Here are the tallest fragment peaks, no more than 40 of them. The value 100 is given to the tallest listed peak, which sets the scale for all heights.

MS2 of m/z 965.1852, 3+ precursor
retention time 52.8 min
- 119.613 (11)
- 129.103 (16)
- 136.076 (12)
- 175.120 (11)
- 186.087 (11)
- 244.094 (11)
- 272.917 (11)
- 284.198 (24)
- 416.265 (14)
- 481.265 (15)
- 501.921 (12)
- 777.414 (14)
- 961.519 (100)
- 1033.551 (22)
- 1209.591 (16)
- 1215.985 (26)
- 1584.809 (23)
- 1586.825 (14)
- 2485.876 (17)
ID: GLLLADPIVSYEFSLDQAPSVFDQIR [60%]
Measured neutral mass: 2892.534 Da
Assignments: 175.120 (y1), 416.265 (y3), 961.519 (y8), 481.265 (y8^2), 284.198 (b3), 244.094 (internal-DQ), 136.076 (imm. Y)

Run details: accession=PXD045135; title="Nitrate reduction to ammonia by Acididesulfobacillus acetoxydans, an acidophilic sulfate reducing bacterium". The specimen is from Acididesulfobacillus acetoxydans. Recorded for this sample: strain: DSM 29876; material: cells; medium: anoxic basal medium with glycerol and yeast extract; time: mid-exponential phase; treatment: nitrate as electron acceptor (20 mM nitrate). Cleaved with trypsin. Spectra from Orbitrap Exploris 480, fragmentation method HCD.